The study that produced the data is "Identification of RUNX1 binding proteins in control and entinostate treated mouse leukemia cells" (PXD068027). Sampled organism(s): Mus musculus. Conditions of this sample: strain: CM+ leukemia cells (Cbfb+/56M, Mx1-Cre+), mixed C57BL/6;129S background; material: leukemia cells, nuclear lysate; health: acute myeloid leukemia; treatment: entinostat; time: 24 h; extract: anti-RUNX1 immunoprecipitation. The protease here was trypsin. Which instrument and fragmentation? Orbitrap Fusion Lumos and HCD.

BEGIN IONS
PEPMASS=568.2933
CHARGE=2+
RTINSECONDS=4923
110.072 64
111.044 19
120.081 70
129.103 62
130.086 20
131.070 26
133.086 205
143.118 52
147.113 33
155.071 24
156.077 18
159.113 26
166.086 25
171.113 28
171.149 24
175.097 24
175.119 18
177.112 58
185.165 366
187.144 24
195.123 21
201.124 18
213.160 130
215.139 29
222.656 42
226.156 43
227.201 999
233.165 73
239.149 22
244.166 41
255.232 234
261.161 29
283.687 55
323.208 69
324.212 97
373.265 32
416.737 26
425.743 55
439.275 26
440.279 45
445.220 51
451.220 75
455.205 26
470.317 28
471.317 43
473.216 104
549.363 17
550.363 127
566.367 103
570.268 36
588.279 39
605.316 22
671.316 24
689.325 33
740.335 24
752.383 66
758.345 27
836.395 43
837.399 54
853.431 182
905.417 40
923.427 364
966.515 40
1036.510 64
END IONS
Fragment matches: 166.086 y1, 451.220 y4, 588.279 y5, 689.325 y6, 836.395 y7, 923.427 y8, 1036.510 y9, 213.160 b2, 570.268 y5-H2O, 671.316 y6-H2O, 905.417 y8-H2O, 185.165 a2, 473.216 int. SFTH, 110.072 immonium H, 120.081 immonium F
Leading candidate: VLSFTHPTSF
Match confidence: secure, 99%
Share of listed intensity explained: 30%; Bond coverage: 7 of 9; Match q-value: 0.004; Species: Mus musculus; Observed mass: 1134.572 Da; Cleavage: one end was not made by the enzyme; Order not shown by the fragments: P7-S9